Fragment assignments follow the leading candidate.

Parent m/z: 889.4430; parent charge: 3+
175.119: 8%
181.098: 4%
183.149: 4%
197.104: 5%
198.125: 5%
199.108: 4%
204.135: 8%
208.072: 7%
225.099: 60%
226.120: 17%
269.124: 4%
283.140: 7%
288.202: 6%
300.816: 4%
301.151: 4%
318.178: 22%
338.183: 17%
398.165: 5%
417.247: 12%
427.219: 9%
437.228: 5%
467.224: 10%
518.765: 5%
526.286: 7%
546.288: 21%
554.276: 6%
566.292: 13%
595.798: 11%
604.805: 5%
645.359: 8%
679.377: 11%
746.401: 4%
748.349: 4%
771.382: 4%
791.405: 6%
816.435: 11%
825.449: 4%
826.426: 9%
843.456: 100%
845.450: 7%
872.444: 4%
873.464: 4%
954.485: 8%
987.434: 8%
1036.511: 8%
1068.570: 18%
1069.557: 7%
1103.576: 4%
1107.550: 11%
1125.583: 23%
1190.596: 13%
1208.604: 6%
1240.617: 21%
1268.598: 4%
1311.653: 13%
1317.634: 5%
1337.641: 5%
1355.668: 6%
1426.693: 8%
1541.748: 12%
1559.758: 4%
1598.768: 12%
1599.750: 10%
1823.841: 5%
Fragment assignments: internal-PT-H2O 181.10, a2 197.10, internal-PQ-CO 198.13, internal-PT 199.11, y2 204.14, b2 225.10, internal-PQ 226.12, internal-GPQ 283.14, y3-NH3 301.15, y3 318.18, b3 338.18, internal-DGPQ 398.17, y4 417.25, internal-PTVE 427.22, b8²⁺ 437.23, b4 467.22, b9²⁺ 518.77, internal-PTVEV 526.29, y5 546.29, b10²⁺ 554.28, b5 566.29, b11-H2O²⁺ 595.80, b11²⁺ 604.81, y6 645.36, b6 679.38, y7 746.40, b14²⁺ 771.38, b7 816.44, y8-H2O 825.45, y8-NH3 826.43, y8 843.46, b8 873.46, y9-NH3 954.49, b9 1036.51, y10 1068.57, b10 1107.55, y11 1125.58, b11-H2O 1190.60, b11 1208.60, y12 1240.62, y13 1311.65, b12-H2O 1337.64, b12 1355.67, b13 1426.69, b14 1541.75, y15 1559.76, b15 1598.77, b17 1823.84
First choice: SHIEVIHGYATFADGPQPTVEVNGK (confidence 99%)
Modifications: none
Elemental formula: C119H180N32O38
Monoisotopic mass: 2665.3136 Da
Precursor mass error: -2.4 ppm
Explained intensity: 86%
Backbone bonds with an ion: 21 of 24
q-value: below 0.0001
Taxon: Rattus norvegicus
Stretches of unproven order: S1-H2, P16-Q17, G24-K25

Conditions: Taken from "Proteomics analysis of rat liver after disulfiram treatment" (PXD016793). The sample was taken from Rattus norvegicus. Conditions of this sample: strain: Sprague-Dawley; material: liver; treatment: disulfiram; dose: 100 mg/kg body weight; medium: standard diet; time: 12 weeks. Protein digestion was performed with trypsin. Mass spectrometer Q Exactive, fragmentation HCD.